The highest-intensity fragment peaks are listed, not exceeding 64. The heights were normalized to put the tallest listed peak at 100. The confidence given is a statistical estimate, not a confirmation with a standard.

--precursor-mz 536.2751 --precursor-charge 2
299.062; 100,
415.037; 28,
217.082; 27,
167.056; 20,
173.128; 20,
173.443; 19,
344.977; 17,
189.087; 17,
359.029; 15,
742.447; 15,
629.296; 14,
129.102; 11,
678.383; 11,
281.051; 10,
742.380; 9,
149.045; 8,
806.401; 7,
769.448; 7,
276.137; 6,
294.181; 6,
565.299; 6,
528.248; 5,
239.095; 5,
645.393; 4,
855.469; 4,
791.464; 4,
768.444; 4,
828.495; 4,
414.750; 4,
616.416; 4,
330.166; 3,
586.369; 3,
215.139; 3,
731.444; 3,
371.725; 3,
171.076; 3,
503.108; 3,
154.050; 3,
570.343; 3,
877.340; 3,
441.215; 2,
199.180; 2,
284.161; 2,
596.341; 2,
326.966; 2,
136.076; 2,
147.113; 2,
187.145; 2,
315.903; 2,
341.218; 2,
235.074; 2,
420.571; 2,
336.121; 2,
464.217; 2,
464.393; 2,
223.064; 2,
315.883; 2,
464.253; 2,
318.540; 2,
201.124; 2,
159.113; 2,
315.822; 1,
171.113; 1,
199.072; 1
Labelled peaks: y2 at 294.18, y3 at 441.22, y4 at 528.25, y5 at 629.30, y6 at 742.38, y7 at 855.47, b2 at 217.08, b3 at 330.17, y4-CH4SO at 464.25, y5-CH4SO at 565.30, y6-CH4SO at 678.38, y7-CH4SO at 791.46, b2-H2O at 199.07, a2 at 189.09
Sequence: SEIITSM(ox)KF
Reliability: confident
Molecular formula: C47H78N10O16S
Calculated mass: 1070.5318 Da
Mass error: +3.6 ppm
Bonds covered: 6 of 8
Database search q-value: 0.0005
Protein match: WD repeat-containing protein 62 (WDR62, O43379)
Observed mass: 1070.536 Da
Order not fixed by the main ion series: S1-E2, K8-F9

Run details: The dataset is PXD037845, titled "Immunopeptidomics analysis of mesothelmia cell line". The sample derives from Homo sapiens. The peptides were measured without protease digestion. Instrument | Orbitrap Fusion.